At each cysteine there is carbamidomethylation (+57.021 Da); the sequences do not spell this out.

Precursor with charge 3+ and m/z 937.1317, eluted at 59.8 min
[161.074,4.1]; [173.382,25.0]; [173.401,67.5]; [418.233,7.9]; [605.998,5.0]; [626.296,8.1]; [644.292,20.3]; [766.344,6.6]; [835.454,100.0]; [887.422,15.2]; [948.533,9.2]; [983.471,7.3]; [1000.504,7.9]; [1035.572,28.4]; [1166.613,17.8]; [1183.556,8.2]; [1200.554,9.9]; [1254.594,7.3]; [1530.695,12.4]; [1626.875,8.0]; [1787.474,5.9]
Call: VDTEAQPELAQ[Deamidated]AFQ[Deamidated]IMSIPTLMAFR
Probability correct: 80%
What each peak is:
- 835.454: y7
- 418.233: y7^2
- 948.533: y8
- 1035.572: y9
- 1166.613: y10
- 644.292: b6
- 983.471: b9
- 1183.556: b11
- 1254.594: b12
- 1530.695: b14

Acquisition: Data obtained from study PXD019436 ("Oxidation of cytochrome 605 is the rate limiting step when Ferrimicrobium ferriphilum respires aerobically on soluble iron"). The sample material stems from Ferrimicrobium acidiphilum DSM 19497. Conditions of this sample: run type: fraction series; strain: DSM 19497; material: cells; fraction: basic reverse phase fraction 03. The digesting enzyme was trypsin. How were the spectra acquired? On Orbitrap Fusion, using HCD.